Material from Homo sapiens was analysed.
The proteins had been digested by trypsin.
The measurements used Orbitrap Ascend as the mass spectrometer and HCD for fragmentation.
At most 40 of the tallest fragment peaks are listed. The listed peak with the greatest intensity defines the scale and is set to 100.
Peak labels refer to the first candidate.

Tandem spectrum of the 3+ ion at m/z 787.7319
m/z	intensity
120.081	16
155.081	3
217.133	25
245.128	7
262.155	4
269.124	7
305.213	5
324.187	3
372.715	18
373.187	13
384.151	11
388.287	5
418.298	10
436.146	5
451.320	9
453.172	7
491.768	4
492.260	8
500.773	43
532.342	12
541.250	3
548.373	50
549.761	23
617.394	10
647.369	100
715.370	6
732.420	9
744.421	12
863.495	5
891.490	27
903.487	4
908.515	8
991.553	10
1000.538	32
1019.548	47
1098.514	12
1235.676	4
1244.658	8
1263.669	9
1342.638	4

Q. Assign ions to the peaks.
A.
y1 451.320
y2 548.373
y3 715.370
y7 1098.514
y7^2 549.761
y9 1342.638
b1 418.298
b2 532.342
b3 647.369
b4 744.421
b5 891.490
b6 1019.548
b8 1263.669
y3-H3PO4 617.394
y4-H3PO4 732.420
y6-H3PO4 903.487
y7-H3PO4 1000.538
y7-H3PO4^2 500.773
y7-NH3^2 541.250
y9-H3PO4 1244.658
a5 863.495
a6 991.553
a8 1235.676
internal PG 155.081
internal PF-CO 217.133
internal PF 245.128
internal PGN 269.124
internal PFQ 373.187
internal PGND 384.151
imm(F) 120.081
cleaved tag 305.213

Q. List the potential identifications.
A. [TMTpro]-LNDPFQPFPGNDS[Phospho]PK[TMTpro]
Reliability: secure, 99%

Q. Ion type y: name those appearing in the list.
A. y1, y2, y3, y7 and y9.

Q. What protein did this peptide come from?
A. Epidermal growth factor receptor substrate 15 (EPS15, P42566), residues 802 to 816.